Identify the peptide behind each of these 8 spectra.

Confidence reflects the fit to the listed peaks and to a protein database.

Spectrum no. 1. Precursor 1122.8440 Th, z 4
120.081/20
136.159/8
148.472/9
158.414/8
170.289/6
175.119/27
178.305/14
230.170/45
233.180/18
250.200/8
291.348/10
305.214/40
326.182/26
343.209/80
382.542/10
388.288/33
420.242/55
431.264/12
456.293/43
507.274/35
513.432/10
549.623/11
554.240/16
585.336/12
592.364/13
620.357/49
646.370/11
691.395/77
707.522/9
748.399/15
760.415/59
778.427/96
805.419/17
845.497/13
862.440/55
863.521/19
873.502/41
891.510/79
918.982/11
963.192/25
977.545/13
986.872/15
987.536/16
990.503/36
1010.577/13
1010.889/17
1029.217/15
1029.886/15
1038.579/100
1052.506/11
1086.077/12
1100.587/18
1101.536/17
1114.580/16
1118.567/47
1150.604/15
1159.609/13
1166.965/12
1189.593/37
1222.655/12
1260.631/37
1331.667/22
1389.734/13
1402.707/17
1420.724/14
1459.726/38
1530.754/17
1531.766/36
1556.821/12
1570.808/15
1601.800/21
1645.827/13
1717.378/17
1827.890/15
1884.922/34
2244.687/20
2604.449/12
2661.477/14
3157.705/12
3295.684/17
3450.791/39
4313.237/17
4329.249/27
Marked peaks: {"175.12": "y1", "343.21": "y3", "456.29": "y4", "585.34": "y5", "748.40": "y6", "805.42": "y7", "862.44": "y8", "990.50": "y9", "1118.57": "y10", "1189.59": "y11", "1260.63": "y12", "1331.67": "y13", "1402.71": "y14", "1459.73": "y15", "1530.75": "y16", "1601.80": "y17", "1827.89": "y19", "1884.92": "y20", "1150.60": "y28^3+", "420.24": "b1", "507.27": "b2", "620.36": "b3", "691.40": "b4", "778.43": "b5", "891.51": "b6", "1038.58": "b7", "1222.66": "b9", "1086.08": "b14^2+", "1029.22": "b21^3+", "4313.24": "b34", "326.18": "y3-NH3", "1101.54": "y10-NH3", "760.42": "b5-H2O", "873.50": "b6-H2O", "592.36": "a3", "863.52": "a6", "120.08": "imm(F)", "305.21": "cleaved tag", "1531.77": "y16 13C"}
Candidate peptides:
1. (tmtpro)-DSLASLFPSEEEEK(tmtpro)K(tmtpro)GPEAAGAAAAQQGGYEIPAR at M+1	99%
Calculated mass: 4486.3438 Da

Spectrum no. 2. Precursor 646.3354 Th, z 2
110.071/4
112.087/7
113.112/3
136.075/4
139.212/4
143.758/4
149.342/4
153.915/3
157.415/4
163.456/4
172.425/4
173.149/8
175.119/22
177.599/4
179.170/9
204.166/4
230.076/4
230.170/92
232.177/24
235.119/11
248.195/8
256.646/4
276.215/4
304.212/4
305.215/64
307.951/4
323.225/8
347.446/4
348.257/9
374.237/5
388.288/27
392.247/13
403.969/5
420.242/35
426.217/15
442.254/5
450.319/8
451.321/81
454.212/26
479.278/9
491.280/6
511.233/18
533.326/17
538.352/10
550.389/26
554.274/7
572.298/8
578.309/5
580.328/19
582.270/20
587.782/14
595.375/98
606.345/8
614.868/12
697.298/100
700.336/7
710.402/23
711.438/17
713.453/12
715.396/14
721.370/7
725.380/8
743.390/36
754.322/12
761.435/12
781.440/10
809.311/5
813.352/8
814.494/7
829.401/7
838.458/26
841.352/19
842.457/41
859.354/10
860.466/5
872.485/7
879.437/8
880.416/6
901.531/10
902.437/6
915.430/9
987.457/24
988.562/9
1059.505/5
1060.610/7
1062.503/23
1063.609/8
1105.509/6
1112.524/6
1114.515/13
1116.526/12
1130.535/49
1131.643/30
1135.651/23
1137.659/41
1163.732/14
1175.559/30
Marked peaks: {"451.32": "y1", "538.35": "y2", "595.38": "y3", "710.40": "y4", "781.44": "y5", "838.46": "y6", "454.21": "b1", "511.23": "b2", "582.27": "b3", "697.30": "b4", "754.32": "b5", "841.35": "b6", "426.22": "a1", "554.27": "a3", "813.35": "a6", "305.22": "cleaved tag"}
Candidate peptides:
1. [+304.2071]-C[+45.9877]GADGSK[+304.2071]	90%

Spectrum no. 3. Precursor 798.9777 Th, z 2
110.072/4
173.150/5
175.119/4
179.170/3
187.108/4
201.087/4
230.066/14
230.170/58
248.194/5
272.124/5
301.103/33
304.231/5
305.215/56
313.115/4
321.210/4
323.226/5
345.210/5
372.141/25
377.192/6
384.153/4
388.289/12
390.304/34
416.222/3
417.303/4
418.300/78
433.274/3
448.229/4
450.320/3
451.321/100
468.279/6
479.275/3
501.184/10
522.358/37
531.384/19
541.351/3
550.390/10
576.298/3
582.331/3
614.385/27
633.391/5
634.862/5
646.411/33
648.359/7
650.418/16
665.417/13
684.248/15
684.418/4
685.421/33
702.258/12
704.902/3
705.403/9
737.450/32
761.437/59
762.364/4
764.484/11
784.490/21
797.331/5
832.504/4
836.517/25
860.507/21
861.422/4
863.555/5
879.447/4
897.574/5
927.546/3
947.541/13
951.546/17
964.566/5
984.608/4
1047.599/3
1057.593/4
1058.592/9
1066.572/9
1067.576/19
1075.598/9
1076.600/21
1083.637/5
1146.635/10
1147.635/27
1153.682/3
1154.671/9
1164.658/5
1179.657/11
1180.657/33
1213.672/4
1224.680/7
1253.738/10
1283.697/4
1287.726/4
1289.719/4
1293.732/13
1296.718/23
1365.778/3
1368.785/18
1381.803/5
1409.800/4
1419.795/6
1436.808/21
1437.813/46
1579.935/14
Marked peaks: {"451.32": "y1", "522.36": "y2", "650.42": "y3", "737.45": "y4", "836.52": "y5", "951.55": "y6", "1066.57": "y7", "1179.66": "y8", "418.30": "b1", "531.38": "b2", "646.41": "b3", "761.44": "b4", "860.51": "b5", "947.54": "b6", "1075.60": "b7", "1146.64": "b8", "633.39": "y3-NH3", "1057.59": "b7-H2O", "390.30": "a1", "1047.60": "a7", "305.22": "cleaved tag"}
Candidate peptides:
1. (tmtpro)-ILN(deam)DVSQAK(tmtpro)	99%
Calculated mass: 1595.9380 Da

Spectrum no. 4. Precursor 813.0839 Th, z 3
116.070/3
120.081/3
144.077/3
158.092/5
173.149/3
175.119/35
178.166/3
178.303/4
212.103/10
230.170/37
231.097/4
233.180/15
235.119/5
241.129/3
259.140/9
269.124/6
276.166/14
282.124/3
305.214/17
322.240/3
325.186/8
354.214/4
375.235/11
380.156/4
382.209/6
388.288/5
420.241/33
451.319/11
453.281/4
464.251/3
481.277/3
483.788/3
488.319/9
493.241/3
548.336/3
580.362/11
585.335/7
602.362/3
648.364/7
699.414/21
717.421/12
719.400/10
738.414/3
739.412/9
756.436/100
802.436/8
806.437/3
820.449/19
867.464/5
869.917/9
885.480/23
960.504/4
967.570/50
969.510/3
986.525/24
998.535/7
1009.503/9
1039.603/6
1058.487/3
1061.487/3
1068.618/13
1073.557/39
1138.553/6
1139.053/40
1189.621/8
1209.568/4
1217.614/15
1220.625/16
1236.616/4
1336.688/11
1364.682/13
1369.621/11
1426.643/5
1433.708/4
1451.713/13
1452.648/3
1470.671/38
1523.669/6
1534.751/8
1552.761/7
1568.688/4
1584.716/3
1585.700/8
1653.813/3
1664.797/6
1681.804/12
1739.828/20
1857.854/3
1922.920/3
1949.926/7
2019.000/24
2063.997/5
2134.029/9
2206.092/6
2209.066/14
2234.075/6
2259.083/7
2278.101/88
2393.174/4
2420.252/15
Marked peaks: {"175.12": "y1", "276.17": "y2", "375.24": "y3", "488.32": "y4", "602.36": "y5", "699.41": "y6", "756.44": "y7", "885.48": "y8", "986.53": "y9", "1073.56": "y10", "1220.63": "y11", "1369.62": "y12", "1470.67": "y13", "1585.70": "y14", "1009.50": "y15^2+", "420.24": "b1", "967.57": "b3", "1068.62": "b4", "1217.61": "b5", "1364.68": "b6", "1451.71": "b7", "1552.76": "b8", "1681.80": "b9", "869.92": "b10^2+", "1949.93": "b12", "158.09": "y1-NH3", "259.14": "y2-NH3", "585.34": "y5-NH3", "739.41": "y7-NH3", "867.46": "y8-H2O", "1452.65": "y13-H2O", "1433.71": "b7-H2O", "1534.75": "b8-H2O", "1189.62": "a5", "1336.69": "a6", "1653.81": "a9", "212.10": "internal PN", "231.10": "internal TE", "269.12": "internal GPN", "325.19": "internal PNL", "382.21": "internal GPNL", "548.34": "internal K[+304.2071]D", "120.08": "imm(F)", "305.21": "cleaved tag"}
Candidate peptides:
1. [+304.2071]-DK[+304.2071]DTC[+45.9877]FSTEGPNLVTR	90%

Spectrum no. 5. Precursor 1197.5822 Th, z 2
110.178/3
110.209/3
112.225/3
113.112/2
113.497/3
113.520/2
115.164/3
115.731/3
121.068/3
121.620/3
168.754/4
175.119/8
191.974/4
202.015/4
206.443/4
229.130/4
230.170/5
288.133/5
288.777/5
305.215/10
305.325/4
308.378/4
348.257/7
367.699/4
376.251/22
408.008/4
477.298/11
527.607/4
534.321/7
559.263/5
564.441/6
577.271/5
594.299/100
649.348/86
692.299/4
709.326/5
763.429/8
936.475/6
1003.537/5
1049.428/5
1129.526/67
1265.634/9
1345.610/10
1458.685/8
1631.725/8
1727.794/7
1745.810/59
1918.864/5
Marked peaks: {"175.12": "y1", "594.30": "y6", "709.33": "y7", "1129.53": "y11", "1345.61": "y13", "1458.69": "y14", "1745.81": "y16", "376.25": "b1", "477.30": "b2", "534.32": "b3", "649.35": "b4", "936.48": "b6", "1265.63": "b9", "229.13": "y2-NH3", "577.27": "y6-NH3", "692.30": "y7-NH3", "1631.73": "y15-NH3", "1727.79": "y16-H2O", "348.26": "a1", "288.13": "internal PW(kyn)", "305.22": "cleaved tag"}
Candidate peptides:
1. (tmtpro)-ATGDPW(kyn)LTDGSYLDGSGFAR	90%
Calculated mass: 2393.1460 Da

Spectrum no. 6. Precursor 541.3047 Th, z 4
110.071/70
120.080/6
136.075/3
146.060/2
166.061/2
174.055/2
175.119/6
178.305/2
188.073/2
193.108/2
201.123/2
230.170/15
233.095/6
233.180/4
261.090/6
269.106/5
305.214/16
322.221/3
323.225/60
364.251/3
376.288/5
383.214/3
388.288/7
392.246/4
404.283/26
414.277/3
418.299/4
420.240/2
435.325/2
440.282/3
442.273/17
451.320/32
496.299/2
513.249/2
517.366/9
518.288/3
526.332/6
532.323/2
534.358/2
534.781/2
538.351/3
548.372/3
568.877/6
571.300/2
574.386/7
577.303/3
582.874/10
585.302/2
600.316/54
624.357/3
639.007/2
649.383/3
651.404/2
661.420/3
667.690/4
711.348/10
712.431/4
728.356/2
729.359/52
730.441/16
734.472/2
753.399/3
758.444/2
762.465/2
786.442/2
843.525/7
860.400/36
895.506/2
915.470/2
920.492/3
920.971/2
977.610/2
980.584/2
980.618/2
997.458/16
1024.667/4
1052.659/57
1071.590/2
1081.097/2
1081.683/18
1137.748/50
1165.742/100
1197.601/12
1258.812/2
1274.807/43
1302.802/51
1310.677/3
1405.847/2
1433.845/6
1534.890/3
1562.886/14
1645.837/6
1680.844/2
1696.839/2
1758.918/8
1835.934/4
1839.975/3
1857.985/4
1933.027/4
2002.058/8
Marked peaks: {"451.32": "y1", "600.32": "y2", "729.36": "y3", "860.40": "y4", "997.46": "y5", "1758.92": "y9", "404.28": "b1", "1052.66": "b4", "1165.74": "b5", "1302.80": "b6", "1433.85": "b7", "1562.89": "b8", "571.30": "b9^3+", "711.35": "y3-H2O", "376.29": "a1", "1024.67": "a4", "1137.75": "a5", "1274.81": "a6", "1405.85": "a7", "1534.89": "a8", "233.10": "internal ME-CO", "261.09": "internal ME", "269.11": "internal HM", "649.38": "internal SEK[+304.2071]", "762.47": "internal SEK[+304.2071]L", "110.07": "imm(H)", "305.21": "cleaved tag"}
Candidate peptides:
1. [+304.2071]-VSEK[+304.2071]LHMEC[+45.9877]K[+304.2071]	90%

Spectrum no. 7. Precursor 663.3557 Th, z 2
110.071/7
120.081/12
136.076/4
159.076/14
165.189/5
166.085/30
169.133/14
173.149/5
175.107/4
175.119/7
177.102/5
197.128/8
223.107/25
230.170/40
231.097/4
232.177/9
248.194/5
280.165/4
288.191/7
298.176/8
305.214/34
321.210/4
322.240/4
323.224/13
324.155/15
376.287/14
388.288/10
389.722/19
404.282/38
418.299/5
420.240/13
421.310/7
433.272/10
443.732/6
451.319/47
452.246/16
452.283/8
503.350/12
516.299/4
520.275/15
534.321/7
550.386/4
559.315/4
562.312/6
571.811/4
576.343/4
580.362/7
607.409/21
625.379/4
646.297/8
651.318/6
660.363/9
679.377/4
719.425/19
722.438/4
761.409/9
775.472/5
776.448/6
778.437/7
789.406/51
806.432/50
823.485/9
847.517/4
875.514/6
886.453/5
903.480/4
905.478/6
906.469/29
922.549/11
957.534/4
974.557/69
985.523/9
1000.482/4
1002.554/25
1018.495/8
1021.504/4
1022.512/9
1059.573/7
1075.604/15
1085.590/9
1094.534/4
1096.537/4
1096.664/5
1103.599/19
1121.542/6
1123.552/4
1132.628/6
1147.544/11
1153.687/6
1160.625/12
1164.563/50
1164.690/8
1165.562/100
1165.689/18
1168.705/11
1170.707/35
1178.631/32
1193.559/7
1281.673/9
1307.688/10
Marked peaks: {"166.09": "y1", "223.11": "y2", "324.16": "y3", "520.28": "y5", "906.47": "y8", "420.24": "b1", "576.34": "b2", "806.43": "b4", "903.48": "b5", "452.25": "b5^2+", "1002.55": "b6", "1103.60": "b7", "1160.63": "b8", "559.32": "b2-NH3", "660.36": "b3-NH3", "789.41": "b4-NH3", "886.45": "b5-NH3", "443.73": "b5-NH3^2+", "985.52": "b6-NH3", "1085.59": "b7-H2O", "571.81": "b8-H2O^2+", "778.44": "a4", "974.56": "a6", "1075.60": "a7", "1132.63": "a8", "280.17": "internal PVT-H2O", "298.18": "internal PVT", "120.08": "imm(F)", "305.21": "cleaved tag"}
Candidate peptides:
1. (tmtpro)-DRTEPVTGF	99%
Calculated mass: 1324.6948 Da

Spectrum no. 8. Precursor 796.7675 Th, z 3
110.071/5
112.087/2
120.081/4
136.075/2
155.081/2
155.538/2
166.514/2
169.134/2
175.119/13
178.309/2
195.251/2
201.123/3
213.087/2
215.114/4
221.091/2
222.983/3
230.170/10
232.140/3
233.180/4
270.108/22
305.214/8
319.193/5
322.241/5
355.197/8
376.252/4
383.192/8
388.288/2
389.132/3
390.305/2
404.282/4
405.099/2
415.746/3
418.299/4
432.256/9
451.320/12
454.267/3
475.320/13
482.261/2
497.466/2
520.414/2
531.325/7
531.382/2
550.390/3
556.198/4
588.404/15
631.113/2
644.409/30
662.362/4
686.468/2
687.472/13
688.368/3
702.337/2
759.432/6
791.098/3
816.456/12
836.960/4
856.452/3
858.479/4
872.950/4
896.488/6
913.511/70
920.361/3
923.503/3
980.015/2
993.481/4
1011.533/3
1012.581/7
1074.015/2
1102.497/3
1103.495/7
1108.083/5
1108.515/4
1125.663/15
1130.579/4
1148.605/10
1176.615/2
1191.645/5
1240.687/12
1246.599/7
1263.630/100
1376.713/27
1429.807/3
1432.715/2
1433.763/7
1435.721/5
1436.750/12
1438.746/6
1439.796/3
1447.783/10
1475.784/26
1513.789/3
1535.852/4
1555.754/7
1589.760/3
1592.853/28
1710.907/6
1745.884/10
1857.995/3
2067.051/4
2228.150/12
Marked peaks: {"175.12": "y1", "232.14": "y2", "432.26": "y4", "531.33": "y5", "644.41": "y6", "759.43": "y7", "816.46": "y8", "913.51": "y9", "1012.58": "y10", "1125.66": "y11", "1240.69": "y12", "1513.79": "y15", "1148.61": "b7", "1263.63": "b8", "1376.71": "b9", "1475.78": "b10", "872.95": "b13^2+", "215.11": "y2-NH3", "896.49": "y9-NH3", "662.36": "b2-NH3", "858.48": "b4-NH3", "1246.60": "b8-NH3", "1447.78": "a10", "791.10": "precursor-NH3^3+", "155.08": "internal PG", "201.12": "internal SI", "270.11": "internal PGD", "355.20": "internal PVAS", "383.19": "internal PGDI", "389.13": "internal ASDD", "482.26": "internal PGDIV", "112.09": "imm(R-NH3)", "305.21": "cleaved tag"}
Candidate peptides:
1. (tmtpro)-W(diox)RPVASDDIVPGDIVSIGR	90%
Calculated mass: 2387.2770 Da

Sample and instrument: The biological material was derived from Mus musculus. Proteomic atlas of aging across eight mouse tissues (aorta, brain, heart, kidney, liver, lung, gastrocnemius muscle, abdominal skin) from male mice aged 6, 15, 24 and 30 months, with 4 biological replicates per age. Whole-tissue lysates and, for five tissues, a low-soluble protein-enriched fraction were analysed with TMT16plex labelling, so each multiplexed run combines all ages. Proteins were proteolysed with trypsin. The instrument used was Orbitrap Fusion Lumos.